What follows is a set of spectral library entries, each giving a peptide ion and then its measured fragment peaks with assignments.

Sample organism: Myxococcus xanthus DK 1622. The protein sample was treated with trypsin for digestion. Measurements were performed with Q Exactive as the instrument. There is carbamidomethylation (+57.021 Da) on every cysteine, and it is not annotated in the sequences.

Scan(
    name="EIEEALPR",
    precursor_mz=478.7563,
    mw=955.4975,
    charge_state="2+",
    mz_values=[70.066,72.082,74.061,84.045,84.081,86.097,102.055,110.072,112.087,120.081,129.066,129.103,130.086,136.076,147.044,147.113,158.093,159.113,175.119,181.097,197.129,215.139,219.149,221.128,225.099,225.123,241.082,243.134,247.144,249.123,255.145,259.093,260.196,266.124,272.171,289.162,292.127,312.119,330.131,353.157,354.165,385.256,387.706,402.244,419.694,436.230,456.293,469.232,483.209,549.313,551.257,567.322,585.337,608.279,663.360,664.360,690.349,696.374,709.326,714.377,719.310,775.390,838.380,856.392],
    intensity_values=[9,70,8,15,7,51,29,11,4,100,10,13,5,60,3,9,6,8,22,18,48,58,60,5,3,13,8,6,21,5,15,13,11,4,47,8,6,5,6,3,7,17,3,4,9,34,31,3,3,5,12,4,25,20,9,18,3,7,41,36,9,3,4,6],
    ion=["imm P","","","imm E-H2O","","imm L/I","a1+","","imm R-NH3","","","","","","","","y1-NH3+","","y1+","","","a2+","","","","b2-H2O+","","b2+","","","y2-NH3+","","","","y2+","","","EEA-H2O internal","EEA internal","","b3-H2O+","y3+","","","","","y4+","","b4-H2O+","","","y5-H2O+","y5+","","","","","y6-H2O+","","y6+","","","",""]
)
Confidence: secure

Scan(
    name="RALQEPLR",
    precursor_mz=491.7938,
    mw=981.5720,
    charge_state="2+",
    mz_values=[70.066,72.082,74.061,84.045,84.081,86.097,87.056,88.040,101.071,102.056,110.072,112.088,115.087,116.071,120.081,129.103,130.087,136.076,141.102,143.118,145.097,147.113,157.108,157.134,158.093,161.092,169.097,173.092,173.128,175.119,183.124,183.149,211.144,212.103,223.155,246.181,251.151,272.172,338.181,368.229,385.256,389.252,392.222,462.262,469.288,483.281,529.225,533.293,538.259,570.336,581.303,598.331,609.337,646.374,696.368,755.441,780.472,783.424,793.389,800.390,808.467,810.409,826.476,923.527],
    intensity_values=[80,19,23,3,12,28,14,3,8,6,28,16,17,8,10,19,15,13,3,3,43,21,13,15,14,7,8,19,28,100,7,7,7,7,7,18,11,51,16,20,45,7,28,7,8,66,10,11,5,16,9,57,10,12,12,6,22,12,7,6,19,22,19,11],
    ion=["imm P","","","imm E-H2O","","imm L/I","","","imm Q","imm E","","imm R-NH3","","","","","","","","","","","y1-H2O+","","y1-NH3+","","","","","y1+","","PL-CO internal","PL internal","","","","","","","y3-NH3+","y3+","","","","b4+","p-NH3++","","","","a5+","b5-NH3+","b5+","","","","y6+","a7+","","","","b7+","","y7+",""]
)
Confidence: secure

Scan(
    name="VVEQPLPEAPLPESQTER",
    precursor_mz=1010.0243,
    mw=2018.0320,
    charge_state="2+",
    mz_values=[147.076,171.149,175.119,183.149,197.128,199.144,211.144,226.119,227.103,229.118,240.098,258.109,290.081,298.140,310.213,322.179,328.187,337.149,339.204,345.213,355.160,357.177,367.159,385.171,387.134,405.210,409.281,422.245,428.249,437.239,450.235,456.246,468.244,480.284,482.224,508.277,524.311,538.322,539.276,540.283,553.299,555.351,558.297,567.316,620.296,638.390,666.381,677.336,734.375,782.906,837.427,846.396,963.503,1056.532,1127.571,1205.604,1256.606,1257.627,1335.657,1336.648,1353.666,1365.578,1466.738,1563.803],
    intensity_values=[6,21,6,9,1,27,9,2,7,4,17,20,1,15,5,1,14,3,7,9,4,10,2,4,1,3,3,1,2,4,5,15,4,2,5,10,3,3,1,1,8,2,4,4,8,2,10,16,1,2,4,25,3,43,22,1,4,1,1,1,100,2,6,49],
    ion=["","a2+","y1+","PL-CO internal","","b2+","PL internal","QP internal","PE internal","VE internal","EQ-H2O internal","EQ internal","","PEA internal","","","b3+","EQP-H2O internal","QPL internal","","EQP internal","VEQ internal","","","","y3+","","","a4+","PLPE internal","","b4+","EQPL internal","","","PLPEA internal","","","","","b5+","","","","y5+","a6+","b6+","y12++","","","y15-H2O++","y7+","","y9+","y10+","","y11+","","y12-H2O+","y12-NH3+","y12+","","y13+","y14+"]
)
Confidence: secure

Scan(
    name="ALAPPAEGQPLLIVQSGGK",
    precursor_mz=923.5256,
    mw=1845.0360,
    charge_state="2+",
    mz_values=[129.102,141.102,147.113,157.134,169.097,175.119,185.129,195.113,201.123,204.135,229.118,238.155,256.166,261.156,266.150,282.180,298.140,310.177,328.187,348.188,395.193,458.242,459.219,466.234,469.243,474.268,475.260,476.248,483.220,575.315,580.273,650.354,651.308,688.397,700.363,701.365,747.421,786.943,787.438,790.410,795.946,799.433,800.435,801.478,835.430,870.468,871.473,903.496,998.528,999.532,1011.620,1016.578,1115.642,1128.576,1196.702,1257.613,1258.614,1325.739,1370.700,1371.698,1396.774,1493.835,1518.774,1590.885],
    intensity_values=[3,5,2,5,5,3,11,3,3,2,6,2,4,5,6,2,2,5,5,9,8,2,3,2,3,2,2,8,3,11,8,3,2,6,14,14,6,2,4,2,100,2,3,3,3,3,3,5,2,3,19,5,3,3,8,5,6,3,2,4,3,11,3,5],
    ion=["y1-H2O+","AP-CO internal","y1+","a2+","AP internal","","b2+","PP internal","","y2+","","b3-H2O+","b3+","y3+","APP internal","LAP internal","PAE internal","","","y4+","PPAE internal","","y5-NH3+","","","","","y5+","PAEGQ internal","y6+","PPAEGQ internal","b7+","","y7+","","","y15++","y16-H2O++","y16-NH3++","","y16++","","","y8+","b9+","","","","","","y10+","","","","y12+","","","y13+","","","y14+","y15+","","y16+"]
)
Confidence: secure

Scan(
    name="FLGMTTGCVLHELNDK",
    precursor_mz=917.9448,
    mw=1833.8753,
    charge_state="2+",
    mz_values=[129.102,130.087,136.076,147.113,175.119,189.069,192.077,209.104,233.165,249.124,261.160,262.140,272.106,290.116,299.174,318.181,322.187,373.223,376.183,380.192,385.191,401.216,421.228,437.216,449.222,489.267,536.282,592.791,600.296,609.262,618.311,633.306,635.349,643.319,693.838,696.315,737.359,738.346,755.368,779.361,787.866,844.407,856.496,857.491,868.452,900.430,910.444,967.527,1086.466,1127.549,1139.522,1184.573,1199.584,1200.628,1217.580,1285.622,1299.709,1346.625,1386.669,1513.783,1517.709,1557.728,1574.733,1626.886],
    intensity_values=[14,9,6,16,8,10,6,36,89,6,42,17,7,10,6,100,11,18,27,8,6,6,7,10,6,25,8,6,6,5,26,5,6,6,11,7,5,6,52,6,23,10,16,17,27,6,5,12,6,13,6,39,9,11,6,42,10,8,46,11,5,6,31,6],
    ion=["y1-H2O+","y1-NH3+","","y1+","","GM internal","","","a2+","","b2+","y2+","GMT-H2O internal","GMT internal","","b3+","","","y3+","LHE internal","","","a4+","","b4+","y4+","","y10++","y5-H2O+","","y5+","b6-H2O+","","y11++","y12++","","y6-H2O+","y6-NH3+","y6+","y14-NH3++","y14++","y15++","","","y7+","","","y8+","","y9+","","y10+","","","b11+","y11+","","b12+","y12+","","y13+","","y14+",""]
)
Confidence: secure